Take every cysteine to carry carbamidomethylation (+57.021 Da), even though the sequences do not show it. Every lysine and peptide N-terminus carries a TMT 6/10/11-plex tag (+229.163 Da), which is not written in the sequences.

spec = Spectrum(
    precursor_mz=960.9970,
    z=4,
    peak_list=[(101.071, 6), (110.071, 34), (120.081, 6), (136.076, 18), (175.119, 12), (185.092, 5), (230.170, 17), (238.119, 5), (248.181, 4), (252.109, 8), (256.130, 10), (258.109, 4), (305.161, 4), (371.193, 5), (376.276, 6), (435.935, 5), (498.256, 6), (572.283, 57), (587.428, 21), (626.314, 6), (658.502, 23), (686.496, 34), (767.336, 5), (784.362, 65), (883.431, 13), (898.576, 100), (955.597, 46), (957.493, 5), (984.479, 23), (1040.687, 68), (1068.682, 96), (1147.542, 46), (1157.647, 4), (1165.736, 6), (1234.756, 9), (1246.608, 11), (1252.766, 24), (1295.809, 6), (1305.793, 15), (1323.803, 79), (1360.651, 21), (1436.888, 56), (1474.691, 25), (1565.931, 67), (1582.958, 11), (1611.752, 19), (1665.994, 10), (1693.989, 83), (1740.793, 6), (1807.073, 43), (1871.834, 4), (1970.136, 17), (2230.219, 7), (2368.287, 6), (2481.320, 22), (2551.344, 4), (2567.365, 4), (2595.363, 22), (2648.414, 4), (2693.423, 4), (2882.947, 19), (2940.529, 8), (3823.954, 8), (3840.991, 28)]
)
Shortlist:
1) KVPDGLPSALEQLYMEHNNVYTVPDSYFR, very strong
PTMs: only the fixed ones; Elemental formula: C169[13C]8H268N40[15N]2O51S; Calculated mass: 3839.9598 Da; Precursor mass error: -0.2 ppm; Share of listed intensity explained: 92%; Cleavages seen: 24 of 28; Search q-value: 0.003; Protein's organism: Homo sapiens; Neutral mass: 3839.959 Da
Fragment assignments:
m/z 175.119: y1
m/z 572.283: y4
m/z 784.362: y6
m/z 883.431: y7
m/z 984.479: y8
m/z 1147.542: y9
m/z 1246.608: y10
m/z 1360.651: y11
m/z 1474.691: y12
m/z 1611.752: y13
m/z 1740.793: y14
m/z 1871.834: y15
m/z 587.428: b1
m/z 686.496: b2
m/z 898.576: b4
m/z 955.597: b5
m/z 1068.682: b6
m/z 1165.736: b7
m/z 1252.766: b8
m/z 1323.803: b9
m/z 1436.888: b10
m/z 1565.931: b11
m/z 1693.989: b12
m/z 1807.073: b13
m/z 1970.136: b14
m/z 2230.219: b16
m/z 2481.320: b18
m/z 2595.363: b19
m/z 305.161: y2-NH3
m/z 767.336: y6-NH3
m/z 1234.756: b8-H2O
m/z 1305.793: b9-H2O
m/z 2940.529: b22-H2O
m/z 658.502: a2
m/z 1040.687: a6
m/z 1295.809: a9
m/z 1665.994: a12
m/z 2567.365: a19
m/z 185.092: internal PS
m/z 238.119: internal PSA-H2O
m/z 252.109: internal HN
m/z 256.130: internal PSA
m/z 258.109: internal EQ
m/z 371.193: internal LEQ
m/z 498.256: internal PSALE
m/z 626.314: internal PSALEQ
m/z 101.071: imm(Q)
m/z 110.071: imm(H)
m/z 120.081: imm(F)
m/z 136.076: imm(Y)
m/z 230.170: whole tag

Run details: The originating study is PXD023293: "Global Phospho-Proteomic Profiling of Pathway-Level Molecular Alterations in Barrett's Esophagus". The sample material stems from Homo sapiens. The enzyme used for digestion was trypsin. Measured on Q Exactive HF-X. Fragments with a clear isotope pattern were recalculated as singly charged ions.